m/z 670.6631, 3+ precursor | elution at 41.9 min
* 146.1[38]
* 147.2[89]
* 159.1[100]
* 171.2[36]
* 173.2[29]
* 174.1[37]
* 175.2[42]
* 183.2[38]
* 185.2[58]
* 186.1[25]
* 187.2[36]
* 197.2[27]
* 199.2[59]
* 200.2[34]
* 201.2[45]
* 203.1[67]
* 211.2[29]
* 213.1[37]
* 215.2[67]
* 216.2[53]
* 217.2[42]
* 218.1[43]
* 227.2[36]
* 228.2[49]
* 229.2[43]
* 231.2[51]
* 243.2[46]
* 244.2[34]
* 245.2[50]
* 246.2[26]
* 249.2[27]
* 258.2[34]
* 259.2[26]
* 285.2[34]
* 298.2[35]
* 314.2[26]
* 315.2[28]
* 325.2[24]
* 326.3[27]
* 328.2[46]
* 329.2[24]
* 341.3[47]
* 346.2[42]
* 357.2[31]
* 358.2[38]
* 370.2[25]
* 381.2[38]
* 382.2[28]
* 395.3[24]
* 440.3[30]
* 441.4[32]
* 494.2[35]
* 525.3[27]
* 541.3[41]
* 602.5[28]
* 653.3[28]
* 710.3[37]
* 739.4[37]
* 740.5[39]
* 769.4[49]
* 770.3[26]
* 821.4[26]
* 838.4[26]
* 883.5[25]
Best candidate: [Acetyl]-MDTGNHAIEFIHQDIVK (confidence 90%)
Modified residues: acetylation on the N-terminus | Error: -0.1 ppm | Bonds covered: 4 of 16 | Observed mass: 2008.967 Da | Order taken from the database: D2-I11, Q13-V16
Annotation:
146.1: a_1
147.2: y_1
174.1: b_1
341.3: y_3-H2O
370.2: y_6 2+
602.5: y_5
739.4: y_6

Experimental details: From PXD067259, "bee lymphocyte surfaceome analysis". The biological source of the sample is Apis mellifera. The study maps the cell surface proteome (surfaceome) of honey bee hemocytes to catalogue proteins that mediate immune cell interactions. Hemocytes were shaved with trypsin to release surface peptides, which were analysed by shotgun proteomics alongside transcriptomics. The sample: material: hemocytes; extract: cell-surface tryptic shaving peptides. Protein digestion was performed with trypsin. The instrument was Orbitrap Exploris 240, and the fragmentation method was HCD. MS2 resolution: low (0.5 m/z tolerance).